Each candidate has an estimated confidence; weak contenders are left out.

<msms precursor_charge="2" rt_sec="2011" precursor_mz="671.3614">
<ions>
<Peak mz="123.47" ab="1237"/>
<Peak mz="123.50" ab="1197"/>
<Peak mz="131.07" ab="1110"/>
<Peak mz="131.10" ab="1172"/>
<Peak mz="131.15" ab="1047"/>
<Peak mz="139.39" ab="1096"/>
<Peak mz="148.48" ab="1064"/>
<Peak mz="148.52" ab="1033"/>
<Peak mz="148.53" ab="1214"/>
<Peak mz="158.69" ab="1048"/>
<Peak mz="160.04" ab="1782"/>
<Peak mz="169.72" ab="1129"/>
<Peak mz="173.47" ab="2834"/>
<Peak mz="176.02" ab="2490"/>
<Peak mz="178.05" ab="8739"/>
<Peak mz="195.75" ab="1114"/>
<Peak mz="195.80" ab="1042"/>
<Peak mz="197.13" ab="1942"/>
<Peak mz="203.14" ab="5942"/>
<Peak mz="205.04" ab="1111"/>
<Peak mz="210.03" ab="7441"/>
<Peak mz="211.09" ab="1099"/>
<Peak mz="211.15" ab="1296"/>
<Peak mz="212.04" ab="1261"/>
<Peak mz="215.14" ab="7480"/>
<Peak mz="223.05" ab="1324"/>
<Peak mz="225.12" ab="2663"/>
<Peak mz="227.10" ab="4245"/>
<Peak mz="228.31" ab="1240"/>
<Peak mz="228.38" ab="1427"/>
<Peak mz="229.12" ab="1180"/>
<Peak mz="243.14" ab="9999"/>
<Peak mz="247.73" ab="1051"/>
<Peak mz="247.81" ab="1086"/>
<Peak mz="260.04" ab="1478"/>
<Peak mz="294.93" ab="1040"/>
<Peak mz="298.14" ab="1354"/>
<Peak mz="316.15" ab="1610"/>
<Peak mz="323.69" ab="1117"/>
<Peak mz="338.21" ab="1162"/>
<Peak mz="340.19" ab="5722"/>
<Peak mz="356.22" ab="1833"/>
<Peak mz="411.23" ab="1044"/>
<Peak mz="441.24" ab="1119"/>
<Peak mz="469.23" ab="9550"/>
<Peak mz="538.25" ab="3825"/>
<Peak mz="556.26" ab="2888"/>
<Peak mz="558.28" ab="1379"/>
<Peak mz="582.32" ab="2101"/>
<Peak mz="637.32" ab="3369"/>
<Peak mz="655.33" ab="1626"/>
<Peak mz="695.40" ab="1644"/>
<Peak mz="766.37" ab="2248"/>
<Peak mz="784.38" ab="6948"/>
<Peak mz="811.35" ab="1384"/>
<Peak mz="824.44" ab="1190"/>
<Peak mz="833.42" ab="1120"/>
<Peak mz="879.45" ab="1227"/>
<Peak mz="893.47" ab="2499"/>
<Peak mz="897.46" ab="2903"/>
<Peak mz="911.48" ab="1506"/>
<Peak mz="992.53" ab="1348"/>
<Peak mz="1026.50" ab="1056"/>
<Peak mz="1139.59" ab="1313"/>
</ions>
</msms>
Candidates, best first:
1. EIIPEIESVELA 0.99
Monoisotopic mass: 1340.7075 Da
Cleavages seen: 7 of 11
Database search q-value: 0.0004
Protein's organism: Kuenenia stuttgartiensis
Neutral mass: 1340.708 Da
Order taken from the database: E1-I2, P4-E5, V9-E10, L11-A12
Annotation:
243.14,b2
469.23,internal-PEIE
215.14,a2
203.14,y2
340.19,internal-IPE
556.26,internal-PEIES
225.12,b2-18
893.47,b8-18
582.32,b5
356.22,b3
695.40,b6
655.33,internal-PEIESV
316.15,internal-ESV
911.48,b8
298.14,internal-ESV-18
992.53,b9-18
1139.59,b10
824.44,b7
338.21,b3-18

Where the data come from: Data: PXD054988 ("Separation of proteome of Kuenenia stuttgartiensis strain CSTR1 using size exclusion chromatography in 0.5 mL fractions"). organism=Candidatus Kuenenia stuttgartensis. Sample conditions: run type: fraction series; strain: CSTR1; material: cell extract; extract: size exclusion fraction F18 (0.5 mL); fraction: F18. Cleaved with trypsin. Setup: Orbitrap Fusion, HCD.